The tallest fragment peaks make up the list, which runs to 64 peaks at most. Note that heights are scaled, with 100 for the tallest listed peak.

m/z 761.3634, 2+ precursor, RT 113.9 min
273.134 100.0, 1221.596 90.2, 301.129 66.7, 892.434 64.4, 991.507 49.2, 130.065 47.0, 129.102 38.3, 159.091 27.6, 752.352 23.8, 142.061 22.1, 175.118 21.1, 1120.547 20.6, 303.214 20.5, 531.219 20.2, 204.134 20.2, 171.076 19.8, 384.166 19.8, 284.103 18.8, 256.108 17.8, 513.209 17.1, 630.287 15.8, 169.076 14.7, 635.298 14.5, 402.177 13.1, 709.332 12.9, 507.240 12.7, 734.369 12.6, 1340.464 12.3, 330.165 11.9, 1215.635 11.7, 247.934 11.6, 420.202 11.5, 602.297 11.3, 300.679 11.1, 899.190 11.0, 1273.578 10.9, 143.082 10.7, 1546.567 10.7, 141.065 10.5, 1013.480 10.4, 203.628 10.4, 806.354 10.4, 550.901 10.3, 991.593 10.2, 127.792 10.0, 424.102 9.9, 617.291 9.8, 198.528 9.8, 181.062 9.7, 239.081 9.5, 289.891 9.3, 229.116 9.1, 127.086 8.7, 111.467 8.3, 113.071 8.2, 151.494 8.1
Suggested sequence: NWTEVGTVQSSEGK
Match confidence: 99%
Formula: C64H100N18O25 | Theoretical neutral mass: 1520.7107 Da | Error: +1.0 ppm | Protein's organism: Brugia malayi | Observed mass: 1520.712 Da | Order not shown by the fragments: N1-W2, G6-T7, S10-E12, G13-K14
Identified fragments:
273.134 100.0 = a2, 1221.596 90.2 = y12, 301.129 66.7 = b2, 892.434 64.4 = y9, 991.507 49.2 = y10, 130.065 47.0 = ?, 129.102 38.3 = y1-18, 159.091 27.6 = immonium W, 752.352 23.8 = prec-18^2, 142.061 22.1 = ?, 175.118 21.1 = ?, 1120.547 20.6 = y11, 303.214 20.5 = ?, 531.219 20.2 = b4, 204.134 20.2 = y2, 171.076 19.8 = ?, 384.166 19.8 = b3-18, 284.103 18.8 = b2-17, 256.108 17.8 = ?, 513.209 17.1 = b4-18, 630.287 15.8 = b5, 169.076 14.7 = ?, 635.298 14.5 = y6, 402.177 13.1 = b3, 709.332 12.9 = ?, 507.240 12.7 = y5, 734.369 12.6 = y7, 1340.464 12.3 = ?, 330.165 11.9 = TEV internal, 1215.635 11.7 = ?, 247.934 11.6 = ?, 420.202 11.5 = ?, 602.297 11.3 = y12-18^2, 300.679 11.1 = ?, 899.190 11.0 = ?, 1273.578 10.9 = ?, 143.082 10.7 = ?, 1546.567 10.7 = ?, 141.065 10.5 = ?, 1013.480 10.4 = ?, 203.628 10.4 = ?, 806.354 10.4 = ?, 550.901 10.3 = ?, 991.593 10.2 = ?, 127.792 10.0 = ?, 424.102 9.9 = ?, 617.291 9.8 = y6-18, 198.528 9.8 = ?, 181.062 9.7 = ?, 239.081 9.5 = ?, 289.891 9.3 = ?, 229.116 9.1 = EV internal, 127.086 8.7 = ?, 111.467 8.3 = ?, 113.071 8.2 = ?, 151.494 8.1 = ?

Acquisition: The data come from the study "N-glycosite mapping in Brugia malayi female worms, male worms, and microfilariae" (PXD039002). Sample species: Brugia malayi. Cleaved with trypsin. Instrument used: Q Exactive.